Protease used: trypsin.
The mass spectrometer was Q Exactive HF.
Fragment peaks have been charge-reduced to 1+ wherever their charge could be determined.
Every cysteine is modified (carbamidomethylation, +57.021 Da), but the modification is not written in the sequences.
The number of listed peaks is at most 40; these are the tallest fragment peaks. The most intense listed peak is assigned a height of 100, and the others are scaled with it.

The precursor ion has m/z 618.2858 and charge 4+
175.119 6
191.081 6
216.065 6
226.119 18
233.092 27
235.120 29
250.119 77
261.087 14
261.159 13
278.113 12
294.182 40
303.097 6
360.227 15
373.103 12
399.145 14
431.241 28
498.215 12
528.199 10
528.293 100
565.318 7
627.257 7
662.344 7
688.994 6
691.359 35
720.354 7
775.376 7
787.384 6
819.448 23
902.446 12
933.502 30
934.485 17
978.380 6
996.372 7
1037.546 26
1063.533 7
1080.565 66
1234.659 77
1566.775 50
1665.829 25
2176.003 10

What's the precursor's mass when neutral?
From (m/z − 1.00728) × 4 we get 2469.114 Da.

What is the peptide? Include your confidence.
1. NYETCHVGADGSVFNKYPHFK | firm, 99%

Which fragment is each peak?
528.293 (y4), 250.119 (a2), 1080.565 (y8), 1566.775 (y14), 294.182 (y2), 691.359 (y5), 933.502 (y7), 235.120 (int PH), 431.241 (y3), 1665.829 (y15), 819.448 (y6), 261.087 (b2-17), 399.145 (int TCH), 278.113 (b2), 498.215 (int TCHV), 2176.003 (y19-17), 662.344 (y11^2), 775.376 (y14-17^2), 1063.533 (y8-17)

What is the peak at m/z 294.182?
The peak at m/z 294.182 is the ion y2, which here means the last 2 residues (FK), charge 1+.